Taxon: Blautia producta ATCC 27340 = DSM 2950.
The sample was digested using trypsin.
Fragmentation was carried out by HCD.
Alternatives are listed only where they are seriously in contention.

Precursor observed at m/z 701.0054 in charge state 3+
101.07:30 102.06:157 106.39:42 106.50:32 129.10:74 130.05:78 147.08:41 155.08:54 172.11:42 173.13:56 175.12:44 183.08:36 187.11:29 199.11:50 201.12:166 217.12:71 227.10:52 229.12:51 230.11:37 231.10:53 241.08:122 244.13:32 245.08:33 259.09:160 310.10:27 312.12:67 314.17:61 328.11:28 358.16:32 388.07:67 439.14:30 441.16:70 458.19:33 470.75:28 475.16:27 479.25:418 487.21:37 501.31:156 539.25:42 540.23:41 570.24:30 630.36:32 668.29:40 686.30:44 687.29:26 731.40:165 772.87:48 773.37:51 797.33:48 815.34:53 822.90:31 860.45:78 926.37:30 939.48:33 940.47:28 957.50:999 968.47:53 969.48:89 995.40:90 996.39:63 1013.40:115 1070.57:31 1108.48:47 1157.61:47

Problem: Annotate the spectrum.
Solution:
y1 175.12
y4 501.31
y5 630.36
y6 731.40
y7 860.45
y8 957.50
y8++ 479.25
y10 1157.61
y13++ 772.87
b4 458.19
b6 686.30
b7 815.34
y8-H2O 939.48
y8-NH3 940.47
b2-NH3 183.08
b3-NH3 312.12
b4-NH3 441.16
b5-H2O 539.25
b5-NH3 540.23
b6-H2O 668.29
b7-H2O 797.33
b8-H2O 926.37
b9-H2O 1013.40
a1 101.07
a2 172.11
SI-CO internal 173.13
PT internal 199.11
SI internal 201.12
PE internal 227.10
EV internal 229.12
ET internal 231.10
EE-H2O internal 241.08
EE internal 259.09
EEV internal 358.16
EEES internal 475.16
imm. E 102.06
y13++ M+1 773.37

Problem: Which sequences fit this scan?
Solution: {"QAEEVEEESIPETEPTKR": 0.99}

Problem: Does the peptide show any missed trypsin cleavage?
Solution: After K17; 1 in total.